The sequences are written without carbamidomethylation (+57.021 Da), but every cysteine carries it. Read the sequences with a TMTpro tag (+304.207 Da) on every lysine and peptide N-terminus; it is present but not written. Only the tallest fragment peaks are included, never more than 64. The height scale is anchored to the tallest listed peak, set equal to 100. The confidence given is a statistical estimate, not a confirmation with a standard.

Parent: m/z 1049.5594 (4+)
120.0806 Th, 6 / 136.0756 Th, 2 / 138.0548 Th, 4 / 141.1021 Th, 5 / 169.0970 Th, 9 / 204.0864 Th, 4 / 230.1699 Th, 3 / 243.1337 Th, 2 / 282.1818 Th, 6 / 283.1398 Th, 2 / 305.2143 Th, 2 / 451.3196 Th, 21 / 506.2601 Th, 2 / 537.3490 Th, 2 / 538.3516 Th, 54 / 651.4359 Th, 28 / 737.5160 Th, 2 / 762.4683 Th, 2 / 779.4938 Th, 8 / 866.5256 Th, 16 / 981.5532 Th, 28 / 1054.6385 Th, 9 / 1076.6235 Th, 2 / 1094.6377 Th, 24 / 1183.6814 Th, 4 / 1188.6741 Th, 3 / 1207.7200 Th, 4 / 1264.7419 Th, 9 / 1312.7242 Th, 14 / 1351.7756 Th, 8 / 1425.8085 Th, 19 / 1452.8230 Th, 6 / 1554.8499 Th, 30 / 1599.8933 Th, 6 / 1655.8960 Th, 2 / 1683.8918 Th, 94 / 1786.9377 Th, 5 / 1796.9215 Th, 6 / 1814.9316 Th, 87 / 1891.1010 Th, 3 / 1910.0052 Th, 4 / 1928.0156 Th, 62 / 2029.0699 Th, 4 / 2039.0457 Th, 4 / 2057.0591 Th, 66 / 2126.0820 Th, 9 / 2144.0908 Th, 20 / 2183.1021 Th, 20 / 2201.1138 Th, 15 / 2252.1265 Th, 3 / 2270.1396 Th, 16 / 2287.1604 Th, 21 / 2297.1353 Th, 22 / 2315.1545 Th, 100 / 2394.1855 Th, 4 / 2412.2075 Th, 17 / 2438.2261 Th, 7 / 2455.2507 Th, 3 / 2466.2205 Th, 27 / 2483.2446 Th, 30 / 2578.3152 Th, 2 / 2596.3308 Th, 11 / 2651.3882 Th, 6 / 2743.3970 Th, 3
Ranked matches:
1) KTTDEELEEMLESGNPAIFTSGIIDSQISK [confident]
PTMs: only the fixed ones; Molecular formula: C164[13C]21H303N37[15N]6O63S; Precursor mass error: +0.2 ppm; Cleavages seen: 27 of 29; Order taken from the database: T2-D4
Assigned peaks:
451.32	y1
538.35	y2
651.44	y3
779.49	y4
866.53	y5
981.55	y6
1094.64	y7
1207.72	y8
1264.74	y9
1351.78	y10
1452.82	y11
1599.89	y12
737.52	b1
1054.64	b4
1183.68	b5
1312.72	b6
1425.81	b7
1554.85	b8
1683.89	b9
1814.93	b10
1928.02	b11
2057.06	b12
2144.09	b13
2201.11	b14
2315.15	b15
2412.21	b16
2483.24	b17
2596.33	b18
2743.40	b19
762.47	y4-NH3
1076.62	y7-H2O
1796.92	b10-H2O
1910.01	b11-H2O
2039.05	b12-H2O
2126.08	b13-H2O
2183.10	b14-H2O
2297.14	b15-H2O
2394.19	b16-H2O
2466.22	b17-NH3
2578.32	b18-H2O
1655.90	a9
1786.94	a10
2029.07	a12
2287.16	a15
2455.25	a17
141.10	int(PA-CO)
169.10	int(PA)
243.13	int(EL)
282.18	int(PAI)
283.14	int(NPA)
120.08	F immonium
305.21	tag ion

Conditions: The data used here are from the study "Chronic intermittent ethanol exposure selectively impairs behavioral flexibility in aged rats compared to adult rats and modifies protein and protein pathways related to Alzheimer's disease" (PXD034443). Organism: Rattus norvegicus. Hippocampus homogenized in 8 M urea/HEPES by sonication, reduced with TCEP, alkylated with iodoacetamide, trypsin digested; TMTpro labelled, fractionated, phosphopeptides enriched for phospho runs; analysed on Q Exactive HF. Sample conditions: material: hippocampus; time: young adult (8 weeks old at start); tmt mix: ethanol gavage and water gavage rats; fraction: 24. The sample was digested using trypsin. These spectra were measured on Q Exactive HF.